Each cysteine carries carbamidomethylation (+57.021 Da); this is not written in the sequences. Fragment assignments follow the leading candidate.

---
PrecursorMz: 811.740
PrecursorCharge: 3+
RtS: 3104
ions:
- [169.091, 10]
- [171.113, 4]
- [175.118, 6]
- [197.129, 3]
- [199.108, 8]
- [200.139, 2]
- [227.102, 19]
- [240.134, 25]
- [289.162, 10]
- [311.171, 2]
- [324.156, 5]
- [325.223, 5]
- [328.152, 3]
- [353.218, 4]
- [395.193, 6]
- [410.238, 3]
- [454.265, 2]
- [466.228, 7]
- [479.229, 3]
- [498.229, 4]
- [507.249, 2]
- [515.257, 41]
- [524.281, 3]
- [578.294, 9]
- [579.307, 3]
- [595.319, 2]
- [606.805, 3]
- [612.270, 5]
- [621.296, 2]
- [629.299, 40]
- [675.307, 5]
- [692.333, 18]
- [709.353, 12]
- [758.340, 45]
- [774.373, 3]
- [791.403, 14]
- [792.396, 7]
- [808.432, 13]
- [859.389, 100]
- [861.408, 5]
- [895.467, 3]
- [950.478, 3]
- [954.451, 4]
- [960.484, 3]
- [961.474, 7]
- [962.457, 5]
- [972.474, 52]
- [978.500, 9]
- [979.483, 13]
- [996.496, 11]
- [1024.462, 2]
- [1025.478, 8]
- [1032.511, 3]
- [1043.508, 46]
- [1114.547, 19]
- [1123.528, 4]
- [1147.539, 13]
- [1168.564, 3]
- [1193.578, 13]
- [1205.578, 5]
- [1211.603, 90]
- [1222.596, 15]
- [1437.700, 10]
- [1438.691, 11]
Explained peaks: 175.118 -> y1, 289.162 -> y2, 515.257 -> y4, 629.299 -> y5, 758.340 -> y6, 859.389 -> y7, 972.474 -> y8, 1043.508 -> y9, 1114.547 -> y10, 1211.603 -> y11, 1437.700 -> y13, 171.113 -> b2, 595.319 -> b7, 709.353 -> b8, 808.432 -> b9, 895.467 -> b10, 996.496 -> b11, 1222.596 -> b13, 498.229 -> y4-NH3, 612.270 -> y5-NH3, 954.451 -> y8-H2O, 1193.578 -> y11-H2O, 960.484 -> y18-H2O 2+, 1123.528 -> y22-NH3 2+, 479.229 -> b6-NH3, 578.294 -> b7-NH3, 692.333 -> b8-NH3, 791.403 -> b9-NH3, 978.500 -> b11-H2O, 979.483 -> b11-NH3, 1205.578 -> b13-NH3, 197.129 -> internal PV, 199.108 -> internal TP, 227.102 -> internal PE, 240.134 -> internal PAA, 311.171 -> internal PVN, 324.156 -> internal PEP, 328.152 -> internal TPE, 353.218 -> internal PAAL, 395.193 -> internal PEPA, 410.238 -> internal PVNV, 454.265 -> internal PAALT, 466.228 -> internal PEPAA, 1438.691 -> y13 iso1
Top candidate: VANGGPVNVSTPEPAALTENPENR
Estimated confidence: high
Molecular formula: C102H165N31O38
Explained intensity: 88%
Protein's organism: Sordaria macrospora
Observed mass: 2432.198 Da
Order not shown by the fragments: V1-A2, N3-V7, P12-E13, P21-E22

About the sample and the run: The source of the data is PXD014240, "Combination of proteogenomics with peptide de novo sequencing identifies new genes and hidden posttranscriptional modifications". The sample is from Sordaria macrospora. Recorded for this sample: strain: R19027 (wild type); genotype: wild type; genome: PRJNA391581; material: mycelium; time: 7 days; medium: BMM liquid medium; method: trypsin digestion, pH 8. Proteins were digested with trypsin.